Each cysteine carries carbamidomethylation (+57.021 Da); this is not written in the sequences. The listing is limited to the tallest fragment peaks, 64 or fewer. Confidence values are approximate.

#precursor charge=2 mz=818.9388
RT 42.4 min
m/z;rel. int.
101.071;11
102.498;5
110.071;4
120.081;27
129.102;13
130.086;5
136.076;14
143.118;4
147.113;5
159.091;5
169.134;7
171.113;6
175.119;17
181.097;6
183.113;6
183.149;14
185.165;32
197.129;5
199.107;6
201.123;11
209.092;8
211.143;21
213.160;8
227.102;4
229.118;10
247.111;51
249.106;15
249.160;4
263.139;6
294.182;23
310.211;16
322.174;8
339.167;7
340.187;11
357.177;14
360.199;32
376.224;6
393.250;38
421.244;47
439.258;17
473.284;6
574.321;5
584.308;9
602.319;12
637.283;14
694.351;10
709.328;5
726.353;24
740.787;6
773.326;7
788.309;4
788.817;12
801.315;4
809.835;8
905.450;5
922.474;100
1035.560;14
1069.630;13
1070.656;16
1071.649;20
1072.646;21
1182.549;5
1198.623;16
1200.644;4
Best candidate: EPLVYIPVPGPDGQR
Confidence: confident
Modifications: none | Monoisotopic mass: 1635.8621 Da | Precursor mass error: +0.6 ppm | Explained intensity: 46% | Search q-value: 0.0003 | Protein match: Fibronectin (fn1a, A0ABM3DPW9) | Taxon: Salmo salar | Precursor neutral mass: 1635.863 Da
Matched peaks: y9 (922.474); b4-H2O (421.244); y3 (360.199); y7 (726.353); int. PVP (294.182); b4 (439.258); y1 (175.119); y11 (1198.623); int. PLV (310.211); immonium Y (136.076); y10 (1035.560); b5 (602.319); immonium Q (101.071); b3 (340.187); b5-H2O (584.308); b3-H2O (322.174); b2-H2O (209.092); int. LVY (376.224); a2 (199.107); a5 (574.321); y9-NH3 (905.450); y7-NH3 (709.328); b2 (227.102)

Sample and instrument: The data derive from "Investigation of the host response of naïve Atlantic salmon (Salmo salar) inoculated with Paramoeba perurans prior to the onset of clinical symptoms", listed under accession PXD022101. The sample was taken from Salmo salar. Naive Atlantic salmon were challenged with the amoeba Paramoeba perurans, the cause of amoebic gill disease, and gill and serum were sampled from unchallenged controls and at 2, 3, 4, 7, 9, 11 and 14 days post-inoculation (four fish per timepoint). Label-free proteomics compared each timepoint with naive controls to characterise the early host immune response. This deposit holds serum runs only. Sample details: material: blood serum. The digesting enzyme was trypsin. How were the spectra acquired? On Q Exactive, using HCD.